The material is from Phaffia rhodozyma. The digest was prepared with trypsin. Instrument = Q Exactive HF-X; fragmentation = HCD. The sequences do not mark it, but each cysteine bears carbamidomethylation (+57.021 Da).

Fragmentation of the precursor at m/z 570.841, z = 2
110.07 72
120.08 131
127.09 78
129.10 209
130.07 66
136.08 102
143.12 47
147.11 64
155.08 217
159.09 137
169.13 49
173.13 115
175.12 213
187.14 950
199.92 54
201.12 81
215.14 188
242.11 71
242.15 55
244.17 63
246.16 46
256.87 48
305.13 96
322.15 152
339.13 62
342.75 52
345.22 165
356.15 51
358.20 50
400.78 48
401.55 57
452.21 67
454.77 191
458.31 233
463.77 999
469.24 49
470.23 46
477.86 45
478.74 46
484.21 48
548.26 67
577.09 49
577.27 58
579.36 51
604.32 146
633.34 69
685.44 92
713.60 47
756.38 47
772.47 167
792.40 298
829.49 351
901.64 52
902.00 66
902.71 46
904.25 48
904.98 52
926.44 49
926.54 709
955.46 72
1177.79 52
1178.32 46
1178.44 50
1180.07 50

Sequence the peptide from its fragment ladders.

Precursor: m/z 570.841; charge: 2+; neutral mass: 1139.667 Da.

y ions, from the C-terminus, starting at water plus a proton (19.018):
y1 175.12: +156.10 = R
y2 246.16: +71.04 = A
y3 345.22: +99.06 = V
y4 458.31: +113.09 = L/I
y6 685.44: +227.13 = possibly A + R, or L/I + N, or Q + V
y7 772.47: +87.03 = S
y8 829.49: +57.02 = G
y9 926.54: +97.05 = P
MH+ minus the last y ion: 214.13 = possibly L/I + T

Result: [214.13]PGS[227.13]LVAR, incomplete where a mass is shown. Leu and Ile weigh the same, so both are written L.

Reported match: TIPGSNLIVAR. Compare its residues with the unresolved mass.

214.13: TI, 214.132 by calculation
227.13: NL, 227.127 by calculation
The whole peptide comes to 1139.666 Da, against 1139.667 measured.

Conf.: 99%
What each peak is:
- 175.12: y1+
- 246.16: y2+
- 345.22: y3+
- 458.31: y4+
- 685.44: y6+
- 772.47: y7+
- 829.49: y8+
- 926.54: y9+
- 463.77: y9++
- 215.14: b2+
- 454.77: y9-H2O++
- 187.14: a2+
- 127.09: PG-CO internal
- 155.08: PG internal
- 242.11: PGS internal
- 356.15: PGSN internal
- 469.24: PGSNL internal